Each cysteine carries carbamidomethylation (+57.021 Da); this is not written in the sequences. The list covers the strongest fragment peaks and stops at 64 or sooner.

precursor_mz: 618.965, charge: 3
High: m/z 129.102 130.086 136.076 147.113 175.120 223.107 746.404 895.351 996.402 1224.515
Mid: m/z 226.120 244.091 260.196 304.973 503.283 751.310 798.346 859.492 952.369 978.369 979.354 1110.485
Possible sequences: {"SYDRDNSGTIDKNELK": "99%"}
Monoisotopic mass: 1853.8755 Da
Explained intensity: 82%
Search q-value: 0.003
Measured neutral mass: 1853.873 Da
Fragment matches:
147.113  y1+
260.196  y2+
503.283  y4+
746.404  y6+
859.492  y7+
751.310  b6+
895.351  b8+
996.402  b9+
1224.515  b11+
798.346  b14++
129.102  y1-H2O+
130.086  y1-NH3+
223.107  a2+
244.091  internal NE
136.076  immonium Y

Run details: Taxonomy: Dreissena polymorpha. The proteins underwent trypsin digestion. Source instrument: Q Exactive HF.